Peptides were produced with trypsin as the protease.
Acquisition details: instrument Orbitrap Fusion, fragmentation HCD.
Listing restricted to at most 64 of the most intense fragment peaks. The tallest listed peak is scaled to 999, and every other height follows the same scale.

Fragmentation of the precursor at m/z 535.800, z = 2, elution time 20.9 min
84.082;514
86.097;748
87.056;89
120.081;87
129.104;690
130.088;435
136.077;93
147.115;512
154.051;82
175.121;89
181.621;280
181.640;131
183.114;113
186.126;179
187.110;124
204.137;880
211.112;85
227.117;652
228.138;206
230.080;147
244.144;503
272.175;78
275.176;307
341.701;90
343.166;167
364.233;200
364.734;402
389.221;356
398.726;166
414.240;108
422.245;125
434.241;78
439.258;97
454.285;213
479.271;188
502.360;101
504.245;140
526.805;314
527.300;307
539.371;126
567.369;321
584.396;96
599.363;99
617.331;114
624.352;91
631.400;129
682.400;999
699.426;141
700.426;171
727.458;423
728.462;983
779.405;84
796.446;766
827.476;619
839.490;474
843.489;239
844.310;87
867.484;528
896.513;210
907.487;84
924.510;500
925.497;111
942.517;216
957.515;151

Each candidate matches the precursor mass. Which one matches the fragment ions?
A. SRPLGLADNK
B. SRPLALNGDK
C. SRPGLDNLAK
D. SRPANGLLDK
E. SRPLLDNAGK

Pick E, SRPLLDNAGK. Matched ions (b and y): 6 for A, 6 for B, 4 for C, 4 for D and 17 for E.

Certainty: 0.99
What each peak is: 682.400: b6, 204.137: y2, 796.446: b7, 86.097: immonium L/I, 129.104: y1-H2O, 227.117: b2-NH3, 827.476: y8, 867.484: b8, 84.082: immonium K-NH3, 147.115: y1, 244.144: b2, 924.510: b9, 839.490: a8, 130.088: y1-NH3, 389.221: y4, 567.369: b5, 526.805: precursor-H2O++, 275.176: y3, 527.300: precursor-NH3++, 454.285: b4, 896.513: a9, 186.126: y2-H2O, 343.166: internal LDN, 398.726: b7++, 230.080: internal DN, 504.245: y5, 539.371: a5, 187.110: y2-NH3, 617.331: y6, 414.240: y8++, 439.258: internal PLLD, 341.701: b6++, 87.056: immonium N, 907.487: b9-NH3, 434.241: b8++